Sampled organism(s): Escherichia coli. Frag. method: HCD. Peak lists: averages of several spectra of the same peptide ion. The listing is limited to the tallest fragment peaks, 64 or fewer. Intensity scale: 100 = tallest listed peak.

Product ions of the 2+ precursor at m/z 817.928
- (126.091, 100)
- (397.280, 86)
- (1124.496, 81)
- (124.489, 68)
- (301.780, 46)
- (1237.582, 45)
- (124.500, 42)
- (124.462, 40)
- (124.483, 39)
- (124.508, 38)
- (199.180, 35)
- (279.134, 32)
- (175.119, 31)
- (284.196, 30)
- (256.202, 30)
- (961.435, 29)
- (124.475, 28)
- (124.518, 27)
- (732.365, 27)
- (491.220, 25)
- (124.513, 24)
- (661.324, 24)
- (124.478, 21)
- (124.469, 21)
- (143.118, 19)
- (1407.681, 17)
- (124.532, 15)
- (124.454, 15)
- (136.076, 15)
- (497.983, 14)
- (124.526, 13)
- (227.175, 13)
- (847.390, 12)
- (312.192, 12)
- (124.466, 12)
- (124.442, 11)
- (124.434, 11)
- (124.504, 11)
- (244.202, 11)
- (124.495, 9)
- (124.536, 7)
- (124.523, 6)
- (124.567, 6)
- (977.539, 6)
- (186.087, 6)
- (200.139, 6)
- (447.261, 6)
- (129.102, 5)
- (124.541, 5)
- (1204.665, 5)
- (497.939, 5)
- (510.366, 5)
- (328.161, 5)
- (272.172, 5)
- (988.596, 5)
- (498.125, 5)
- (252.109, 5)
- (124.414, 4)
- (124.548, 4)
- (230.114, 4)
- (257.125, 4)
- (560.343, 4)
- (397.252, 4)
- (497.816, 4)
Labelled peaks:
* 136.076 = immonium Y
* 175.119 = y1
* 199.180 = a2
* 227.175 = b2
* 491.220 = y4
* 661.324 = y6
* 732.365 = y7
* 847.390 = y8
* 961.435 = y9
* 1124.496 = y10
* 1237.582 = y11
Likeliest peptide: LIK[Carbamyl]LYNDAGISNDR (confidence 98%)
Modifications: carbamylation on K3; Chemical formula: C70H115N21O24; Intensity explained: 26%; Bonds covered: 9 of 13; Protein: Transaldolase B (talB, P0A870); Position in protein: 115-128; Taxon: Escherichia coli; Stretches of unproven order: G9-I10, S11-D13